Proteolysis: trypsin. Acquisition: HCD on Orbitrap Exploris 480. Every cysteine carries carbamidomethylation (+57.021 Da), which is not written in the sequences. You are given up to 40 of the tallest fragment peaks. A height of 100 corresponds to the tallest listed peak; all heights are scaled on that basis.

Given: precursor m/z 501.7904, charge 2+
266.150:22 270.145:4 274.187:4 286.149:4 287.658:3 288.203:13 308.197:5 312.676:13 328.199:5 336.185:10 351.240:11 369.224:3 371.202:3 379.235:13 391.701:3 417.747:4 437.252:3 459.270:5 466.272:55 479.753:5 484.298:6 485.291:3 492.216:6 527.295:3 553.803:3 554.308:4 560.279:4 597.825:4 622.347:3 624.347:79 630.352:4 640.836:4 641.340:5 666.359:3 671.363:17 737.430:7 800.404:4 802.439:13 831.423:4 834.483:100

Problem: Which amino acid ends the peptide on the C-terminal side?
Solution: Arginine (R).

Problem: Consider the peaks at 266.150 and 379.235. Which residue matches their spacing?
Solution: Gap: 113.085 | Match: leucine or isoleucine (L/I) | Residue mass: 113.084

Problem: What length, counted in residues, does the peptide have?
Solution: Its length is 10 residues.

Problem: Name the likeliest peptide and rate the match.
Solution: APPLPASPPR
Estimated probability: 99%

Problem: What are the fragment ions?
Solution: y3 369.224; y5 527.295; y6 624.347; y6^2 312.676; y7 737.430; y8 834.483; y8^2 417.747; y9^2 466.272; b3 266.150; b4 379.235; a4 351.240; PPL internal 308.197

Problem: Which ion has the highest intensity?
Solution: That peak, m/z 834.483, is y8: the last 8 residues (PLPASPPR), charge 1+.